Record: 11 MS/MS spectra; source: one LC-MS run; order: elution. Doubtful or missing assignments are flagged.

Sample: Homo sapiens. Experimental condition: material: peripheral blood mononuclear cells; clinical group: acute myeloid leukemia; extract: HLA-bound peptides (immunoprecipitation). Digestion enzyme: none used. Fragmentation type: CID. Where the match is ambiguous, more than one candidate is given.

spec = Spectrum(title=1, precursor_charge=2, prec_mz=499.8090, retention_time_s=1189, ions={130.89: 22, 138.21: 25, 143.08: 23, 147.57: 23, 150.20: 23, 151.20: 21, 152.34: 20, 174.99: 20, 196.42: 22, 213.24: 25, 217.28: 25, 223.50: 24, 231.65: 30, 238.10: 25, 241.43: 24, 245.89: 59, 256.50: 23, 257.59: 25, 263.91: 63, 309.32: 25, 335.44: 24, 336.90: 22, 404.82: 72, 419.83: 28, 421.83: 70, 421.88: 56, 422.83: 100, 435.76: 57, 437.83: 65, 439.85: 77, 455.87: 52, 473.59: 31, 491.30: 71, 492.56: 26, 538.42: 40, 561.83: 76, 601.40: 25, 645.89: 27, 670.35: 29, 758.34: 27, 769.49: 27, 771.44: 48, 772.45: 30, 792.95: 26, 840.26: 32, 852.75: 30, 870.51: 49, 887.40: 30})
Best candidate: no confident match

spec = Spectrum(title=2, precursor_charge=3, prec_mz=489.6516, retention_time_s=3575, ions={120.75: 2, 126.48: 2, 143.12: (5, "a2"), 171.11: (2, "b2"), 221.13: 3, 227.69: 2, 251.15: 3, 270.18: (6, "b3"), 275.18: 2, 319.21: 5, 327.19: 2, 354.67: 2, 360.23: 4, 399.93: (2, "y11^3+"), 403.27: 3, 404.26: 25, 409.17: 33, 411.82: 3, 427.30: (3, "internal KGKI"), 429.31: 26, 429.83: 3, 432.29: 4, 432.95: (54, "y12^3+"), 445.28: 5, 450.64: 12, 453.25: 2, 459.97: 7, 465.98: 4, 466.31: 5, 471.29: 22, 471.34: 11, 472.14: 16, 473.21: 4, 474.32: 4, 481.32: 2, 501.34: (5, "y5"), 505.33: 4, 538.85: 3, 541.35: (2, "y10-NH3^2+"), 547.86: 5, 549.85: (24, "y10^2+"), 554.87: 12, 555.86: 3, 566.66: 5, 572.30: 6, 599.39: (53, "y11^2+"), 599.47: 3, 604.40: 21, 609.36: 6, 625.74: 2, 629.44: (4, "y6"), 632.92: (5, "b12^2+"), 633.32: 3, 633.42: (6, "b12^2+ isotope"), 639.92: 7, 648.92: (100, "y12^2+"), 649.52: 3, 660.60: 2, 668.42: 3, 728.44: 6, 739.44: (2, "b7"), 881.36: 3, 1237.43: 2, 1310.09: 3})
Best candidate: GIVVNKQVKGKILA - good

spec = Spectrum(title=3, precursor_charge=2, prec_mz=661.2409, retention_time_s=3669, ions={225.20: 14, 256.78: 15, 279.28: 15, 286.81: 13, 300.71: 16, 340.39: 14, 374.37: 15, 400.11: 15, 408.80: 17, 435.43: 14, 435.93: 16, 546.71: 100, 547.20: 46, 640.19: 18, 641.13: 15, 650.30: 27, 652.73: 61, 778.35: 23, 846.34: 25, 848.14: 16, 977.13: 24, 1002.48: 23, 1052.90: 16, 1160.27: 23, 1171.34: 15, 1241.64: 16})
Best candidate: none found

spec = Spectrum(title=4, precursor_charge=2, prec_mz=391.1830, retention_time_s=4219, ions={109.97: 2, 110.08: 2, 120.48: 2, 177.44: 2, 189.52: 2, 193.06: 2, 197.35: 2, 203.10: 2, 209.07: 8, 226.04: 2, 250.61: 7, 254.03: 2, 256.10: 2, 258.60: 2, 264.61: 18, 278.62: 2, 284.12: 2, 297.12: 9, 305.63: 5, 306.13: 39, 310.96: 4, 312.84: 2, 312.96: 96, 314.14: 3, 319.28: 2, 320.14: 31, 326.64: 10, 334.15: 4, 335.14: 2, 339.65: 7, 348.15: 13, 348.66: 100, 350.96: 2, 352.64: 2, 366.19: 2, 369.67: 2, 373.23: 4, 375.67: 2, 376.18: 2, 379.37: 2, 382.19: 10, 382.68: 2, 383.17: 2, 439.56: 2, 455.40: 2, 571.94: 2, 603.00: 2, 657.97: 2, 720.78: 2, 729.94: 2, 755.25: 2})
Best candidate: no peptide assigned

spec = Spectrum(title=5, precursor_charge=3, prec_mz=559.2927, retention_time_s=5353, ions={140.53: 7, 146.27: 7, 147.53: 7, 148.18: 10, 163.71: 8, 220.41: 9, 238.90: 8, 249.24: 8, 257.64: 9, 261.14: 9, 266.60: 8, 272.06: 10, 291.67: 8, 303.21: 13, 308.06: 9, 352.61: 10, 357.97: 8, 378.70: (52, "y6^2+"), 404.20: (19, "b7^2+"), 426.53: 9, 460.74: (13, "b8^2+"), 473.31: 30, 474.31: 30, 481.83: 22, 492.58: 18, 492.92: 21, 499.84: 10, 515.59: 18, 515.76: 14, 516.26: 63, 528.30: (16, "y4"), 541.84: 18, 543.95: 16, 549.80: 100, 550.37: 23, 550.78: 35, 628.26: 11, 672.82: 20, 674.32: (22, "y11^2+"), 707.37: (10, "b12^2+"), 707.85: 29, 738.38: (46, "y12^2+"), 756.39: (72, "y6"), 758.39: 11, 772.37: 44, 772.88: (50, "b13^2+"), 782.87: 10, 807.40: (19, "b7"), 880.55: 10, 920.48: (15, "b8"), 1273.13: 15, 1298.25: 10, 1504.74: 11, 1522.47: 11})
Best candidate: SLKSNYNLPMHKMI - firm

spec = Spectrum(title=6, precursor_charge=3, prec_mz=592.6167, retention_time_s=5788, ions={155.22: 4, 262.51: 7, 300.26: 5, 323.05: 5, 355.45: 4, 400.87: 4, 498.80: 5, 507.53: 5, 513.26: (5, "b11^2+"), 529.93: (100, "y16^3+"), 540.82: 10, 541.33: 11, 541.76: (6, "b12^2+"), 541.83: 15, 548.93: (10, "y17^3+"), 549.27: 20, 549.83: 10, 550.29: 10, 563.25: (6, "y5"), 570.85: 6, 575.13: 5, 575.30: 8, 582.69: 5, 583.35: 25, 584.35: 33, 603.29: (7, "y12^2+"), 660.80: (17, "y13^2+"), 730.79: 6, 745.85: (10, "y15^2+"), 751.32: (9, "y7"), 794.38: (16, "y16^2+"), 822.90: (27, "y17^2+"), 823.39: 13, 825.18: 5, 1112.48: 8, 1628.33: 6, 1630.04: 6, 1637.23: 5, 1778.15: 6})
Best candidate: MGPGIDRLGGAGMERMGA - good

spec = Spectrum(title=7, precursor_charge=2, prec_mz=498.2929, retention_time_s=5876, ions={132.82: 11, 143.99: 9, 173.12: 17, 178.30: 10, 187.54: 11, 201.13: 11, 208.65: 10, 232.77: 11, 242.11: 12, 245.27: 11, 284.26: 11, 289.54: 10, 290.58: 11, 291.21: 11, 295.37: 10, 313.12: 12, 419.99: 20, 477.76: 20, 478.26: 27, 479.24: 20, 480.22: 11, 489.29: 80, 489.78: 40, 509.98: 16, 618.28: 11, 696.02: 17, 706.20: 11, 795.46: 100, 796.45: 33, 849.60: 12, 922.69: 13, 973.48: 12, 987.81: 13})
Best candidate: no reliable match

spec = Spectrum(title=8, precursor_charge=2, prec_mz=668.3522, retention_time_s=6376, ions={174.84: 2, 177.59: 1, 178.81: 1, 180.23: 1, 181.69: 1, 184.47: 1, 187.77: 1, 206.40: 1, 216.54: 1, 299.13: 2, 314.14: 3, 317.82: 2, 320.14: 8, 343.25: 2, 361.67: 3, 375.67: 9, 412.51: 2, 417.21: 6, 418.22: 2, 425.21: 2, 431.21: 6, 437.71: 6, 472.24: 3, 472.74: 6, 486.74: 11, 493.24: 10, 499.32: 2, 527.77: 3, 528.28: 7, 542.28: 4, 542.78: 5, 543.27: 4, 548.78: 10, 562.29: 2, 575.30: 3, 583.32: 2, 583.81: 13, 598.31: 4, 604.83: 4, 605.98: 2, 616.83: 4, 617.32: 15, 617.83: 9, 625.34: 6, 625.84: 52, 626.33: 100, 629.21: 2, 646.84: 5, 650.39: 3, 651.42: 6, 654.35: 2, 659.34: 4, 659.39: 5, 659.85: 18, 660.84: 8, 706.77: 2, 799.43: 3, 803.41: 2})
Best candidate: unidentified

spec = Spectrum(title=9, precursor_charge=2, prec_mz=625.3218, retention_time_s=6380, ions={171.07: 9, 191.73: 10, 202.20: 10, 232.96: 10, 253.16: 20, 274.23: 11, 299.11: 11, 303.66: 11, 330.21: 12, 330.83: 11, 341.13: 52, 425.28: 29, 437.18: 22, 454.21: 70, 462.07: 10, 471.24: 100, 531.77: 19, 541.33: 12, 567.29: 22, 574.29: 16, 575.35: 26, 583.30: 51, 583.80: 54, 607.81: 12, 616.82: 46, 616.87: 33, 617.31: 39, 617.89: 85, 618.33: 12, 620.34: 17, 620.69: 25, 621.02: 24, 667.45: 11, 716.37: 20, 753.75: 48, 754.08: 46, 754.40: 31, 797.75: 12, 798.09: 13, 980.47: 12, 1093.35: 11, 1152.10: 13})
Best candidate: unknown

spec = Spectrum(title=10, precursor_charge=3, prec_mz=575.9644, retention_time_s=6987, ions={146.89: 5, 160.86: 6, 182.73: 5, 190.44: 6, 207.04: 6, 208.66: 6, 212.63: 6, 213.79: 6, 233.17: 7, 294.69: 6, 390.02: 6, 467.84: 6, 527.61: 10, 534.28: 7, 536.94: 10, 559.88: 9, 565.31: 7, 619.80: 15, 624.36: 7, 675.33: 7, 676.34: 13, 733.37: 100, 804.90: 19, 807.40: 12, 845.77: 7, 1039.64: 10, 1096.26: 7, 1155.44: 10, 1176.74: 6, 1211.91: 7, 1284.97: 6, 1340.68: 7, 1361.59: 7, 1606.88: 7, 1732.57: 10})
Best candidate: unassigned

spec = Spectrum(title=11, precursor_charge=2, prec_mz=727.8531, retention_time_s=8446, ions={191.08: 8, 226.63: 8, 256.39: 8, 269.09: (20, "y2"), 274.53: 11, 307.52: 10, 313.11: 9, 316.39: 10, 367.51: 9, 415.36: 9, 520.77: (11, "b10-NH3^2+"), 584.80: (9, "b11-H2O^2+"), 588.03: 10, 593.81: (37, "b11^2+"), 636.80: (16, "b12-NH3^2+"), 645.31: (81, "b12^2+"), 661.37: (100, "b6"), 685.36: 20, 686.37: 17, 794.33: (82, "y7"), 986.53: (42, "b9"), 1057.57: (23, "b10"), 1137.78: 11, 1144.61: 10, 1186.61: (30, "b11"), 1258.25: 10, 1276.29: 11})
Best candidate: KGNFTLPEVAECF - good